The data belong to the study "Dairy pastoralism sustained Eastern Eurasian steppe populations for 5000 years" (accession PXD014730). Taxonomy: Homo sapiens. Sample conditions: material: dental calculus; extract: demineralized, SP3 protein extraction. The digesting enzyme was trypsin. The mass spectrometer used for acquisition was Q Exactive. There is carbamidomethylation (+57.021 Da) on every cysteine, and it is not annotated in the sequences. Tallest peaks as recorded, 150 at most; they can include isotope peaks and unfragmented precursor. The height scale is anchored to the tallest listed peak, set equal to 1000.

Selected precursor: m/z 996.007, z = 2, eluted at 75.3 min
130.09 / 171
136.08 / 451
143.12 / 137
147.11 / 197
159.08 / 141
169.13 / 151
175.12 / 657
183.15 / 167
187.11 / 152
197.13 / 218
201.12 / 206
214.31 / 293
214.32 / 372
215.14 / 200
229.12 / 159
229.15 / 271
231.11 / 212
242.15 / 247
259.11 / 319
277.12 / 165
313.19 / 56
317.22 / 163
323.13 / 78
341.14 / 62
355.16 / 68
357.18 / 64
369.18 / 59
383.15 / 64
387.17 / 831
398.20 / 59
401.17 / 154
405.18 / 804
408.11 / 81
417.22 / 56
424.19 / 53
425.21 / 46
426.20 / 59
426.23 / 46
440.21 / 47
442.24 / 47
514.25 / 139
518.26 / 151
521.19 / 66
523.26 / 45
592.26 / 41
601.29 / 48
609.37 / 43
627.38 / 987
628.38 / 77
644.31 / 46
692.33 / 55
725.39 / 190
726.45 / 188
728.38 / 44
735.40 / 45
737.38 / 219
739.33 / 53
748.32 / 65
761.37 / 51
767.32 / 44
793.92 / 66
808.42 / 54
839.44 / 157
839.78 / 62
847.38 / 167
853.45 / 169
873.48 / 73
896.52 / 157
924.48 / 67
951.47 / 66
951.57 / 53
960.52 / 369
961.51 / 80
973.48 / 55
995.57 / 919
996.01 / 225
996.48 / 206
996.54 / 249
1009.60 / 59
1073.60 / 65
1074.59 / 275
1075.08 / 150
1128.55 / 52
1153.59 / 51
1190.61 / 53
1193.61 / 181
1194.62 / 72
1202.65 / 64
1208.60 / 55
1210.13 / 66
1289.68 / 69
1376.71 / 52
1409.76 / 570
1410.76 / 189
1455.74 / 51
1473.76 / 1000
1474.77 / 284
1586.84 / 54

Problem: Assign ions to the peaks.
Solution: 147.11 y1 +K; 317.22 y3 +GL; 627.38 y6 +PNV; 726.45 y7 +V; 873.48 y8 +M[+15.9949]; 960.52 y9 +S; 1073.60 y10 +I; 1202.65 y11 +Q[+0.9840]; 1289.68 y12 +S; 1376.71 y13 +S; 1473.76 y14 +P; 737.38 y14^2; 1586.84 y15 +L; 793.92 y15^2; 277.12 b2 +EF; 405.18 b3 +Q; 518.26 b4 +L; 130.09 y1-NH3; 896.52 y9-CH4SO; 1009.60 y10-CH4SO; 1409.76 y14-CH4SO; 1455.74 y14-H2O; 728.38 y14-H2O^2; 259.11 b2-H2O; 387.17 b3-H2O; 996.01 precursor^2; 169.13 int. VP-CO; 197.13 int. VP; 201.12 int. IS; 242.15 int. QL; 401.17 int. PSSQ[+0.9840]; 426.23 int. QLPS; 514.25 int. PSSQ[+0.9840]I; 628.38 y6+i; 1410.76 y14-CH4SO+i; 1474.77 y14+i

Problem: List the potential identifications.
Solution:
- EFQLPSSQ[+0.9840]ISM[+15.9949]VPNVGLK [0.85]

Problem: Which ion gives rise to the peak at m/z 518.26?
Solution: Peak m/z 518.26 -> b4: the first 4 residues (EFQL), charge 1+.

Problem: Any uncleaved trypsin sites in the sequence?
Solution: Zero.